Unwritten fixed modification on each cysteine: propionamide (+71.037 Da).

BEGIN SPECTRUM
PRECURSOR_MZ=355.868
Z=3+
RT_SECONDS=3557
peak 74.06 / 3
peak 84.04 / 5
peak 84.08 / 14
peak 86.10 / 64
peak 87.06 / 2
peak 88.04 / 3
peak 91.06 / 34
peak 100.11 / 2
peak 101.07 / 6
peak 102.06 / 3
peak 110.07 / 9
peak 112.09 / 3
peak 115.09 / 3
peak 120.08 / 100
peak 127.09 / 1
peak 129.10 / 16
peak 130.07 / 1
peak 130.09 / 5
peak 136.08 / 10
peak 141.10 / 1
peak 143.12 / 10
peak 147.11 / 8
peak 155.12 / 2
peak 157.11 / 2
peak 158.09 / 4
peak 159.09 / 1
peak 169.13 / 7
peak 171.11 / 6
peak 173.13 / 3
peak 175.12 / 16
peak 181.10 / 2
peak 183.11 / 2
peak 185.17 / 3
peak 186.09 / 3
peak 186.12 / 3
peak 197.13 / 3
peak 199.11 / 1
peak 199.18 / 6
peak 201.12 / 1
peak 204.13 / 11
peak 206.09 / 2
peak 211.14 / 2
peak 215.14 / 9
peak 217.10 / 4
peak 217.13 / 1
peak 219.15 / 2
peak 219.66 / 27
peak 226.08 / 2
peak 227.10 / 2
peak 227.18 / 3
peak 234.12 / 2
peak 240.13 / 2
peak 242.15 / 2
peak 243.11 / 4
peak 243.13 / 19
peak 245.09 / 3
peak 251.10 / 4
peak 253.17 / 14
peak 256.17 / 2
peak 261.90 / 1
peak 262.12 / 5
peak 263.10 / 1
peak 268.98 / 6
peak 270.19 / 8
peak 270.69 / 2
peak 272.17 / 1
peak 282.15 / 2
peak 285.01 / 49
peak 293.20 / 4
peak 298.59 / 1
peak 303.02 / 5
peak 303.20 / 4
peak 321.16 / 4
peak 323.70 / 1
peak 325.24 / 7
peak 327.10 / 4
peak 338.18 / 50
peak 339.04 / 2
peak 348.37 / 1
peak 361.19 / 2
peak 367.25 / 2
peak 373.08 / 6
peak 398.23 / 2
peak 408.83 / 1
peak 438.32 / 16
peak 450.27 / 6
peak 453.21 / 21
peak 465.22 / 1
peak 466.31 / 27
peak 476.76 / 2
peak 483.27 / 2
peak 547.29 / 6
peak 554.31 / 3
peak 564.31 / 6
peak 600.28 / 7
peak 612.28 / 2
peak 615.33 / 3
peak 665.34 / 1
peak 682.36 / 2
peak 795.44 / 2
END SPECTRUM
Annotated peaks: {"imm F": 120.08, "imm L/I": 86.10, "y2": 338.18, "b4": 466.31, "y3": 453.21, "y1": 175.12, "a4": 438.32, "b2-NH3": 253.17, "imm Y": 136.08, "b2": 270.19, "y4": 600.28, "PV-CO internal": 169.13, "y1-NH3": 158.09, "y2-NH3": 321.16, "imm R-NH3": 112.09, "PV internal": 197.13, "imm D": 88.04, "y7++": 476.76, "b3": 367.25, "y1-H2O": 157.11, "FD internal": 263.10, "b2-NH3++": 127.09}
Rank 1: IRPVFDYR (confidence 0.99)
Formula: C50H76N14O12 | Calculated mass: 1064.5767 Da | Share of listed intensity explained: 48% | Bonds covered: 7 of 7 | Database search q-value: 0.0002 | Protein: Cap-specific mRNA (nucleoside-2'-O-)-methyltransferase 1 (CMTR1, Q8N1G2) | Location: 585-592 | Species: Homo sapiens | Neutral mass: 1064.582 Da

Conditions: The sample was prepared from Homo sapiens. The study examines how H3.3K27M oncohistones drive CREB5/ID1 expression to sustain stem-like states in diffuse intrinsic pontine glioma (DIPG) cells, and how CREB5 works with the chromatin remodeler BRG1. This dataset is an anti-Flag immunoprecipitation mass spectrometry experiment in DIPG cells, comparing a Flag-tagged bait with an empty vector control. Proteins were subjected to digestion with trypsin. The spectra come from Q Exactive HF, and fragmentation was by HCD.